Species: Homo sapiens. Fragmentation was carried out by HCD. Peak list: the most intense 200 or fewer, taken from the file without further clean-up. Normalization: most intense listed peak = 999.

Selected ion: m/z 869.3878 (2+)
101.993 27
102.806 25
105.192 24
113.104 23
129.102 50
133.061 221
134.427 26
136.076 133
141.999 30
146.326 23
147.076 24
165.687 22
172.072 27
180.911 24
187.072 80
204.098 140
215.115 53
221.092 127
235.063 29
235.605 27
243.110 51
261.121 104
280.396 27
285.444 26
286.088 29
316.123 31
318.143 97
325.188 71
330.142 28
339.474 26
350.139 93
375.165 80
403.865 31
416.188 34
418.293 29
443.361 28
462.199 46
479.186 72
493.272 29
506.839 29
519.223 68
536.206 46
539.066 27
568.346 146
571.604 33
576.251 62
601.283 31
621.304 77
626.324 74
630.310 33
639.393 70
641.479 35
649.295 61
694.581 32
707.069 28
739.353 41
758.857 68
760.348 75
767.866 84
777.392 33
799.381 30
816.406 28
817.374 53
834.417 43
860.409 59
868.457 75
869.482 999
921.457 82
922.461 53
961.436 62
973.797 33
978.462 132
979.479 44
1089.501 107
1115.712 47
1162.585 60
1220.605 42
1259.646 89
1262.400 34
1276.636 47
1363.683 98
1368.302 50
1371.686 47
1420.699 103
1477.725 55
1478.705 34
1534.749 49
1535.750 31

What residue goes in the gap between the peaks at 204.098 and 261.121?
The gap amounts to 57.023; the matching residue is glycine (G) at residue mass 57.021.

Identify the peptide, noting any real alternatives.
YGEEGLKGSGPSGGSGGGAN (prob. 99%)

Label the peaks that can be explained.
mz,ion
133.061,y1
204.098,y2
261.121,y3
318.143,y4
375.165,y5
462.199,y6
519.223,y7
576.251,y8
1089.501,y14
630.310,y16++
221.092,b2
350.139,b3
479.186,b4
536.206,b5
649.295,b6
777.392,b7
834.417,b8
921.457,b9
978.462,b10
739.353,b17++
187.072,y2-NH3
243.110,y3-H2O
621.304,y16-H2O++
760.348,b7-NH3
816.406,b8-H2O
817.374,b8-NH3
961.436,b10-NH3
601.283,b13-H2O++
758.857,b18-H2O++
172.072,int(GGG)
136.076,immonium Y
922.461,b9 iso1

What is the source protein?
DnaJ homolog subfamily B member 1 (DNAJB1, P25685), residues 67 to 86.